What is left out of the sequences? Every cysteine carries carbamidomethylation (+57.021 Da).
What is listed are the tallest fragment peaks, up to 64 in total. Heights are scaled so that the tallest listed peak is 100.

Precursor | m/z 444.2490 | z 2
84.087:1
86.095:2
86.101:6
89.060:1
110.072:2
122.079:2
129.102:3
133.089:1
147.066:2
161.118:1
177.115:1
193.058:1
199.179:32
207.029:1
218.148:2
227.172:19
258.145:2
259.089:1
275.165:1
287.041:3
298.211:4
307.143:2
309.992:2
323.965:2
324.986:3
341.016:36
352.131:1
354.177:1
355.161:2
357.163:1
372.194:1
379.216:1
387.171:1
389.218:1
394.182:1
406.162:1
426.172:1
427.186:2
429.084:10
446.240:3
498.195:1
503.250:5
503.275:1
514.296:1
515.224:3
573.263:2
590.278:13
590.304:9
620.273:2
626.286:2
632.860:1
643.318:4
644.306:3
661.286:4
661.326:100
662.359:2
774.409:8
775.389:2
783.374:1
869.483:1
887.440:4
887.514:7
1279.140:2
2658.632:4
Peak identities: y_2+ (275.165), y_3+ (389.218), y_4+ (446.240), y_5+ (503.250), y_6+ (590.278), y_7+ (661.326), y_8+ (774.409), b_2+ (227.172), b_3+ (298.211), y_1-H2O+ (129.102), y_2-NH3+ (258.145), y_3-NH3+ (372.194), y_6-NH3+ (573.263), y_7-H2O+ (643.318), y_7-NH3+ (644.306), a_2+ (199.179), imm L/I (86.095)
Leading candidate: IIASGGNQK, probability 0.99
Modifications: none | Elemental formula: C37H66N12O13 | Monoisotopic mass: 886.4872 Da | Precursor mass error: -4.3 ppm | Matched intensity: 59% | Bonds covered: 7 of 8 | Organism: Helicobacter pylori | Stretches of unproven order: Q8-K9

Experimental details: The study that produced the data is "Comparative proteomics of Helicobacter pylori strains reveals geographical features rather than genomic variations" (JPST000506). Experimental condition: organism: Helicobacter pylori. Protease: trypsin.